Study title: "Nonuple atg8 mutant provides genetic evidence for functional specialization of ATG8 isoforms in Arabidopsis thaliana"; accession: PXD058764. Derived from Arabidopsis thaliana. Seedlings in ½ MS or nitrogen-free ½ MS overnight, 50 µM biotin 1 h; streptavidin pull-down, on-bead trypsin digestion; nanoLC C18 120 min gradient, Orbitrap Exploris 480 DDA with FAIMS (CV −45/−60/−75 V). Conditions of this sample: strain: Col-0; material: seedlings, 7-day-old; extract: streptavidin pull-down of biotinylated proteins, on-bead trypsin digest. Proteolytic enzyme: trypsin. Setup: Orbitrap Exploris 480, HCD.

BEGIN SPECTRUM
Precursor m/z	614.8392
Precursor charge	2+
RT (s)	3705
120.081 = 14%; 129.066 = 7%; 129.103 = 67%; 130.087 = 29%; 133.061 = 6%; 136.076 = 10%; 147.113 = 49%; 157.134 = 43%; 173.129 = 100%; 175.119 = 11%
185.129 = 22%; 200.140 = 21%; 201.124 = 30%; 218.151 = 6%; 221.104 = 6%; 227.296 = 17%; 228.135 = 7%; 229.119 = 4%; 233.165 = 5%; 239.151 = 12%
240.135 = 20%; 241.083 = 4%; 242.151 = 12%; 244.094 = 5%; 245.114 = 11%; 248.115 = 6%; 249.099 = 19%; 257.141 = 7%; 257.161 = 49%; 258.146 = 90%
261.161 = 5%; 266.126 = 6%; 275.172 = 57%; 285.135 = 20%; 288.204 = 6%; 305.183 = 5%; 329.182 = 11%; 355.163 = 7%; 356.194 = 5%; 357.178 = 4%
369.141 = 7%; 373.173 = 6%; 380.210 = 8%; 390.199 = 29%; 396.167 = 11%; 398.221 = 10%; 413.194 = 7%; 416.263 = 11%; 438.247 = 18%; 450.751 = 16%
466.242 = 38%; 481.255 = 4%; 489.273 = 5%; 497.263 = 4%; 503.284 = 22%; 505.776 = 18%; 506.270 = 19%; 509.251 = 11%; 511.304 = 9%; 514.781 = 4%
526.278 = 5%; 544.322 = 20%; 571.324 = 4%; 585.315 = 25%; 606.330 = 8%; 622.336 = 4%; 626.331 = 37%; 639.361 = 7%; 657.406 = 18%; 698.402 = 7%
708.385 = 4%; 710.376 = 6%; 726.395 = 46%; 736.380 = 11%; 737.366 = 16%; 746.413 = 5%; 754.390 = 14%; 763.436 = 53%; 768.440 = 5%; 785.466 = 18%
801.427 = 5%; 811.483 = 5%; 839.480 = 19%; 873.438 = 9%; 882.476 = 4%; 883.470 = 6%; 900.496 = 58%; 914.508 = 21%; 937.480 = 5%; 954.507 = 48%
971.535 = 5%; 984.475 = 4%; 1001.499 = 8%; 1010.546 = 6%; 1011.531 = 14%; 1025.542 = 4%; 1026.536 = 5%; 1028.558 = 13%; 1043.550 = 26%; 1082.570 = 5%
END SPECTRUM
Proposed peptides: {"SLQHFLLDQK": 0.99}
Modified residues: none | Precursor error: +2.2 ppm | Backbone bonds with an ion: 8 of 9 | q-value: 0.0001 | Observed mass: 1227.664 Da | Residues whose order the peaks leave open: F5-L6
Assigned peaks:
F immonium	120.081
y1-H2O	129.103
y1-NH3	130.087
y1	147.113
a2	173.129
b2	201.124
internal LD	229.119
internal FL-CO	233.165
internal LQ	242.151
internal DQ	244.094
internal HF-CO	257.141
y2-H2O	257.161
y2-NH3	258.146
internal FL	261.161
internal QH	266.126
y2	275.172
internal HF	285.135
b3	329.182
internal LDQ	357.178
y3-NH3	373.173
y3	390.199
internal HFL	398.221
internal QHF	413.194
a4	438.247
y7(2+)	450.751
b4	466.242
internal FLLD	489.273
y4	503.284
y8-H2O(2+)	505.776
y8-NH3(2+)	506.270
internal HFLL	511.304
y8(2+)	514.781
internal LQHF	526.278
y9(2+)	571.324
parent-NH3(2+)	606.330
a6	698.402
b6-H2O	708.385
b6	726.395
y6-NH3	746.413
y6	763.436
a7	811.483
b7	839.480
y7-NH3	883.470
y7	900.496
b8-NH3	937.480
b8	954.507
y8-H2O	1010.546
y8-NH3	1011.531
y8	1028.558
b9	1082.570